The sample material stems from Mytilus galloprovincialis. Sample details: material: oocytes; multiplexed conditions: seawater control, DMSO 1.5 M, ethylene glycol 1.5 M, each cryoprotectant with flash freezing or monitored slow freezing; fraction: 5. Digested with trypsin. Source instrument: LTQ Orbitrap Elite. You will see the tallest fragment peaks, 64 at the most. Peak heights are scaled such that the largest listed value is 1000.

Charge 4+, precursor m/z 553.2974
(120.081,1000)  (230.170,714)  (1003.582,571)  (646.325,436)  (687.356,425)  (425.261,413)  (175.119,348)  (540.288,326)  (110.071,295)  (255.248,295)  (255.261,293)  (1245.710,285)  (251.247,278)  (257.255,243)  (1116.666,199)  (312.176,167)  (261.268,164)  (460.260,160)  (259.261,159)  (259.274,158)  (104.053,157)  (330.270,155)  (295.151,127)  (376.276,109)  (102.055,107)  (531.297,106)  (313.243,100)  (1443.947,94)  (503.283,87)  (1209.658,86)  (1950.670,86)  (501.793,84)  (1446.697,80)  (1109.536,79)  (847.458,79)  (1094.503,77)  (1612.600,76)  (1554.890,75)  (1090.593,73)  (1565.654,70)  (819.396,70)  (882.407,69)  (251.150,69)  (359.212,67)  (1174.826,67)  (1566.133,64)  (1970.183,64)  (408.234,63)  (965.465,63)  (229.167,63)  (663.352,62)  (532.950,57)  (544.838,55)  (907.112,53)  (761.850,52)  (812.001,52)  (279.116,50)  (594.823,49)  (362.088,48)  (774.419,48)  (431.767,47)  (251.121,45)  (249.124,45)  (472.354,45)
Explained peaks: 175.119 = y1; 312.176 = y2; 425.261 = y3; 540.288 = y4; 687.356 = y5; 965.465 = y7; 1094.503 = y8; 359.212 = b1; 460.260 = b2; 531.297 = b3; 646.325 = b4; 1003.582 = b5; 1116.666 = b6; 1245.710 = b7; 295.151 = y2-NH3; 408.234 = y3-NH3; 774.419 = y10-NH3++; 251.121 = internal FM-CO; 251.150 = internal LH; 279.116 = internal FM; 102.055 = Imm-E; 104.053 = Imm-M; 110.071 = Imm-H; 120.081 = Imm-F; 230.170 = cleaved tag
Assignment: (tmt)-ETADK(tmt)IEFMFDLHR [confident]
Modifications: a TMT 6/10/11-plex tag on the N-terminus and a TMT 6/10/11-plex tag on K5 | Formula: C94[13C]8H158N22[15N]2O28S | Calculated mass: 2209.1607 Da | Precursor error: -0.1 ppm | Bonds covered: 12 of 13 | From protein: Vitellogenin (MGAL_10B083961, A0A8B6F3S5) | Location: 2184-2197 | Taxon: Mytilus galloprovincialis | Neutral mass: 2209.160 Da | Order not shown by the fragments: F8-M9